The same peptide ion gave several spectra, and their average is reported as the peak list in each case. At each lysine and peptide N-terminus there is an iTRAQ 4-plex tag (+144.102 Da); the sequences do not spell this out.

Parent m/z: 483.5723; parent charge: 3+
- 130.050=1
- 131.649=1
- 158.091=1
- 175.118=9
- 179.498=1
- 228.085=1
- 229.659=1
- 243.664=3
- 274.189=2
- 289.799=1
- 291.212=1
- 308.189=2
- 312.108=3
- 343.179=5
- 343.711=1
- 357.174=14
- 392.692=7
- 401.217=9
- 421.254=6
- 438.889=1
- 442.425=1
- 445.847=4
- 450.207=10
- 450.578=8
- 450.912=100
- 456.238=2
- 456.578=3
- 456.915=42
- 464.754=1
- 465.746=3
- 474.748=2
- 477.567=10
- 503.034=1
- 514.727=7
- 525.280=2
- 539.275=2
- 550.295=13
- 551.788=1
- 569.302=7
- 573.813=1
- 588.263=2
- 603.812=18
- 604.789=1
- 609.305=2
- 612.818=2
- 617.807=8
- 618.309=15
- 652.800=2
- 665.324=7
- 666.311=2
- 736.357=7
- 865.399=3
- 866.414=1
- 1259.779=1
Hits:
1. S(ph)KEADEFVR [secure]
Mods: phosphorylation on S1
Formula: C54[13C]6H98N15[15N]2O22P
Calculated mass: 1447.6952 Da
Intensity explained: 62%
Bonds covered: 8 of 8
Explained peaks:
ion	m/z
y1-NH3+	158.091
y1+	175.118
b2-H3PO4++	243.664
y2+	274.189
b3-H3PO4++	308.189
b1+	312.108
b3++	357.174
b4++	392.692
b5-H3PO4++	401.217
y3+	421.254
b5++	450.207
precursor-H3PO4+++	450.912
precursor-H2O+++	477.567
b6++	514.727
b7-H3PO4++	539.275
y4+	550.295
y8++	569.302
b7++	588.263
y5+	665.324
y6+	736.357
y7+	865.399
y7+ isotope	866.414

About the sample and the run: organism=Plasmodium falciparum. The fragments were produced by HCD.